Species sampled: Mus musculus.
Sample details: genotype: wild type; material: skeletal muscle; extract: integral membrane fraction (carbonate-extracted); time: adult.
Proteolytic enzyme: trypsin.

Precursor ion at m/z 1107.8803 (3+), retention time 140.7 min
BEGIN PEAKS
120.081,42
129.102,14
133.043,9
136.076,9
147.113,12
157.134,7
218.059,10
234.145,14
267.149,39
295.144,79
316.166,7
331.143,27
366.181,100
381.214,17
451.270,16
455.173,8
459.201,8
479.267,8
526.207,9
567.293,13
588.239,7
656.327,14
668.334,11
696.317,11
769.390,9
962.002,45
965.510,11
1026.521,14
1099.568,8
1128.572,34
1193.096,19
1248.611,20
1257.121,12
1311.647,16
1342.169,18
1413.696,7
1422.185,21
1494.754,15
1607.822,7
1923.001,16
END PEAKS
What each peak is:
366.181: b3
295.144: b2
962.002: y16++
120.081: Imm-F
267.149: a2
1128.572: y19++
331.143: int(IC(cam)G)
1422.185: y24++
1248.611: y21-NH3++
1193.096: y20++
1342.169: y23++
381.214: y3
1923.001: y16
451.270: a4
1494.754: y12
234.145: y2
1026.521: y17++
129.102: y1-H2O
567.293: y4
1257.121: y21++
147.113: y1
668.334: y5
696.317: b6
965.510: y8
218.059: int(C(cam)G)
769.390: y6
133.043: Imm-C(cam)
459.201: int(C(cam)GLQ)
479.267: b4
1607.822: y13
316.166: int(PFA)
Potential peptides: {"FFAIC(cam)GLQEGFEPFAINMQRPVTTWFSK": 0.99}
Modified residues: carbamidomethylation on C5 | Molecular formula: C156H225N37O40S2 | Monoisotopic mass: 3320.6151 Da | Cleavages seen: 19 of 27 | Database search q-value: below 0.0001 | Source protein: Ryanodine receptor 1 (Ryr1, E9PZQ0) | Order not shown by the fragments: G10-F11, P13-A15, N17-R20, P21-V22